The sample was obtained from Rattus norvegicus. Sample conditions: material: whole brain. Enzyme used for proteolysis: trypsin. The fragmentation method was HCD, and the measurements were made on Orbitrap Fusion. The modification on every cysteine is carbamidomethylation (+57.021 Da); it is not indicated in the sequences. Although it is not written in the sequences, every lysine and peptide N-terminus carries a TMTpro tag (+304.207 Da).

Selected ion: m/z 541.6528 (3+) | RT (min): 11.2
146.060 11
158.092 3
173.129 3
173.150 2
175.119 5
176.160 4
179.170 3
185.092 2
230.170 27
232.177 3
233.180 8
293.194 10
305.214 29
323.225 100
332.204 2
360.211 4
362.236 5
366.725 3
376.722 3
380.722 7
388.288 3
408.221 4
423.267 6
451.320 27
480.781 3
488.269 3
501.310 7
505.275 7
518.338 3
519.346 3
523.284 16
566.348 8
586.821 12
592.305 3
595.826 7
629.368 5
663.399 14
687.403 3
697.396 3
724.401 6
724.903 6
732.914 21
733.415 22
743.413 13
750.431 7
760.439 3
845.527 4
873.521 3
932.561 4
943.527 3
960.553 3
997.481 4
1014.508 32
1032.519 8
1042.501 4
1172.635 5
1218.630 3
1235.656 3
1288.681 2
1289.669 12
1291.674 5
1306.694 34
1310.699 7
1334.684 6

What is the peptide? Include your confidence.
GRQNISPDK
Conf.: 0.99

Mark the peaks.
y1 at 451.320; y2 at 566.348; y3 at 663.399; y3^2 at 332.204; y4 at 750.431; b1 at 362.236; b2 at 518.338; b4 at 760.439; b4^2 at 380.722; b5 at 873.521; b6 at 960.553; b6^2 at 480.781; b8 at 1172.635; b8^2 at 586.821; b2-17 at 501.310; b3-17 at 629.368; b4-17 at 743.413; b6-17 at 943.527; a5 at 845.527; a6 at 932.561; intact tag at 305.214